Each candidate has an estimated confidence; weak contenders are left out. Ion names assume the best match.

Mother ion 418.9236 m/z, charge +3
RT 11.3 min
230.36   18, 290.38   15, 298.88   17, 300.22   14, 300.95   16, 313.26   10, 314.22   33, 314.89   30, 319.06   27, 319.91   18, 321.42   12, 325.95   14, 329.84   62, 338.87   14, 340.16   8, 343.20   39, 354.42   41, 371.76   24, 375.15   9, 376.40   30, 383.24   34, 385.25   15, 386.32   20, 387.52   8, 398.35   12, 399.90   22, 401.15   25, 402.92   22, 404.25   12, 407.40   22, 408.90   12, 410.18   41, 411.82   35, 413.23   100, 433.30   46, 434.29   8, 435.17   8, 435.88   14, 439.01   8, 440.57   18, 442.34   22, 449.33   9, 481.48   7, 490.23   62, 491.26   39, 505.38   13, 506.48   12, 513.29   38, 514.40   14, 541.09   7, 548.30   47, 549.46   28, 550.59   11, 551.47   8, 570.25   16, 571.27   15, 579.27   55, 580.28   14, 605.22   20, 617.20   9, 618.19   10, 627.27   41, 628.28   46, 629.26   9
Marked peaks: 376.40 y1 +K(+229.16), 433.30 y2 +G, 548.30 y3 +D, 338.87 y4^2 +Q, 407.40 y5^2 +H, 343.20 b1 +(+229.16)-I, 442.34 b2 +V, 290.38 b3^2 +H, 354.42 b4^2 +Q, 411.82 b5^2 +D, 413.23 precursor-H2O^3, 434.29 y2 M+1
Rank 1: (+229.16)-IVHQDGK(+229.16) (probable, 95%)
Intensity explained: 28% | Measured neutral mass: 1253.749 Da

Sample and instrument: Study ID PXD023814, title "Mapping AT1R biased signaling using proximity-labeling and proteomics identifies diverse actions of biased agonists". The sample material stems from Homo sapiens. Conditions of this sample: material: cells (streptavidin-enriched proximity-labeled proteins); genotype: doxycycline-inducible AT1R-APEX overexpression; extract: biotin-streptavidin enrichment; method: TMT multiplexed labeling, Orbitrap. Proteins were cut into peptides with trypsin. Peptide fragmentation: CID. Fragment masses are of low resolution, good to about 0.5 m/z.